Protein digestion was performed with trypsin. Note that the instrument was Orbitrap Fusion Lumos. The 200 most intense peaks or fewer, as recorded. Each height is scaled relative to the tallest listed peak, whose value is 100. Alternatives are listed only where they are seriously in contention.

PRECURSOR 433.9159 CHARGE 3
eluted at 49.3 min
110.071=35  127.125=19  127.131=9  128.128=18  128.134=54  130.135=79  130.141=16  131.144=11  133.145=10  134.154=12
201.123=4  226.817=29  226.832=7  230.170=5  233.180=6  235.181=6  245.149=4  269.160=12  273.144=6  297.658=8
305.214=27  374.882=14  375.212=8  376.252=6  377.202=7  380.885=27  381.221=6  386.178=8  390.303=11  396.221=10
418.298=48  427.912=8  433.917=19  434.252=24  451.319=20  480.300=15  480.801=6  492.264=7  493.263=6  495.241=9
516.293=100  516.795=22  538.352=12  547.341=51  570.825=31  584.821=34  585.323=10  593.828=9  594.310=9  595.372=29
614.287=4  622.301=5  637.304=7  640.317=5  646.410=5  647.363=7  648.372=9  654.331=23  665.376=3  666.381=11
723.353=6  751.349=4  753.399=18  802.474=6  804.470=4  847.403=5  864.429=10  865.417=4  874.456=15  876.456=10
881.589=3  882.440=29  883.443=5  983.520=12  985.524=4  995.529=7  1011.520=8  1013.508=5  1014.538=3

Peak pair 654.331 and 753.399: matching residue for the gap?
The gap amounts to 99.068; the matching residue is valine (V) at residue mass 99.068.

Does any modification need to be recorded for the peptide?
Yes, it carries a TMTpro tag on the N-terminus.

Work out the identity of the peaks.
269.160 y2 +HL
654.331 y5 +NRD
753.399 y6 +V
377.202 y6^2
882.440 y7 +E
418.298 b1 +[TMTpro]-L
547.341 b2 +E
646.410 b3 +V
516.293 b6^2 +NRD
584.821 b7^2 +H
637.304 y5-NH3
864.429 y7-H2O
865.417 y7-NH3
390.303 a1
427.912 prec-H2O^3
433.917 prec^3
386.178 internal NRD
110.071 Imm-H
305.214 tag ion
127.125 tag reporter
127.131 tag reporter
128.128 tag reporter
128.134 tag reporter
130.135 tag reporter
130.141 tag reporter
131.144 tag reporter
133.145 tag reporter
134.154 tag reporter
434.252 prec^3+i
516.795 b6^2+i
585.323 b7^2+i
883.443 y7+i

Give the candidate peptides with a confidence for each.
1) [TMTpro]-LEVNRDHL (confident)

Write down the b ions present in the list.
b1, b2, b3, b6 and b7.

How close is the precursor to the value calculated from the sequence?
That is an error of -0.7 ppm, since the calculated m/z is 433.9162.

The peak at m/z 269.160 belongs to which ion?
m/z 269.160 = y2; the last 2 residues (HL), charge 1+.

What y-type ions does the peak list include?
y2, y5, y6 and y7.